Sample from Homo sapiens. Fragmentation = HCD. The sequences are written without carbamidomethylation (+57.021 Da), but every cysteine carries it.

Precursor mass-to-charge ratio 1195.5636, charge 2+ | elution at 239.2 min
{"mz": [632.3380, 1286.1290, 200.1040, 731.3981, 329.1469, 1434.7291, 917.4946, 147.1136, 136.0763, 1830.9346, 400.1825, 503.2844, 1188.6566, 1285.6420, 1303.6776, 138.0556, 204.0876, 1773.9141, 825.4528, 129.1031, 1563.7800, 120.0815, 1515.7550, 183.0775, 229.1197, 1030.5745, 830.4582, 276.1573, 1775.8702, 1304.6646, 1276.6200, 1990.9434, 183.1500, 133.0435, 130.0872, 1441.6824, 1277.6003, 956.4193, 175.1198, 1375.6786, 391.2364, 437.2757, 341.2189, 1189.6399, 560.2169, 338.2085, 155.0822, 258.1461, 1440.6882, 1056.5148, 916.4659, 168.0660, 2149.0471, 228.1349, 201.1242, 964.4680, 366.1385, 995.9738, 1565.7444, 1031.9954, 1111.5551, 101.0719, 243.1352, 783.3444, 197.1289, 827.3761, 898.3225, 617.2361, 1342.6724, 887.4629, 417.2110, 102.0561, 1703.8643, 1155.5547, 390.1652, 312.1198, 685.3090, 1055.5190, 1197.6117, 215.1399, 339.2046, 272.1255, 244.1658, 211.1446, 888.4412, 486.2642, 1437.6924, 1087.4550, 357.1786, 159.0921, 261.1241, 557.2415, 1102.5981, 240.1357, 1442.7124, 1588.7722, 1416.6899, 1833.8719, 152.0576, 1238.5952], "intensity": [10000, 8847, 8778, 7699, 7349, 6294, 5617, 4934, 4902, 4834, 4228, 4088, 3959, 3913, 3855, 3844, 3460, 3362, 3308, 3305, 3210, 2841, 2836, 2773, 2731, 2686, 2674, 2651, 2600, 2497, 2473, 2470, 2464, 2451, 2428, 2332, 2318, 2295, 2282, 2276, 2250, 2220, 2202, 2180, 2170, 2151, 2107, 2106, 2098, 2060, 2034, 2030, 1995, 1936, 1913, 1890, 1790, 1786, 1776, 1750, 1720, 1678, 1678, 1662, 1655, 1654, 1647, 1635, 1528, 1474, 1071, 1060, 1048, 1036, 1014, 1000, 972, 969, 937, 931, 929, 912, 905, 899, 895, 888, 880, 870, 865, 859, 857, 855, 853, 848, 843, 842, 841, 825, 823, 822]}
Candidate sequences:
- AQEACGPLEMDSALSVVQ(+0.98)NLEK 99%
Mass error: -0.6 ppm | Explained intensity: 57% | Protein: Talin-1 (TLN1, Q9Y490) | Protein's organism: Homo sapiens | Measured neutral mass: 2389.113 Da
Fragment ions: [(147.1136, "y(1)"), (276.1573, "y(2)"), (503.2844, "y(4)"), (632.3380, "y(5)"), (731.3981, "y(6)"), (830.4582, "y(7)"), (917.4946, "y(8)"), (1030.5745, "y(9)"), (1188.6566, "y(11)"), (1303.6776, "y(12)"), (1434.7291, "y(13)"), (1563.7800, "y(14)"), (1773.9141, "y(16)"), (887.4629, "y(16)^2"), (1830.9346, "y(17)"), (1990.9434, "y(18)"), (995.9738, "y(18)^2"), (200.1040, "b(2)"), (329.1469, "b(3)"), (400.1825, "b(4)"), (560.2169, "b(5)"), (617.2361, "b(6)"), (827.3761, "b(8)"), (956.4193, "b(9)"), (1087.4550, "b(10)"), (129.1031, "y(1)-H2O"), (130.0872, "y(1)-NH3"), (258.1461, "y(2)-H2O"), (486.2642, "y(4)-NH3"), (1285.6420, "y(12)-H2O"), (1416.6899, "y(13)-H2O"), (183.0775, "b(2)-NH3"), (312.1198, "b(3)-NH3"), (155.0822, "GP internal"), (183.1500, "PL-CO internal"), (201.1242, "LS internal"), (211.1446, "PL internal"), (215.1399, "LE-CO internal"), (228.1349, "NL internal"), (229.1197, "VQ(+0.98) internal"), (243.1352, "LE internal"), (357.1786, "Q(+0.98)NL internal"), (101.0719, "immonium Q"), (102.0561, "immonium E"), (133.0435, "immonium C(cam)")]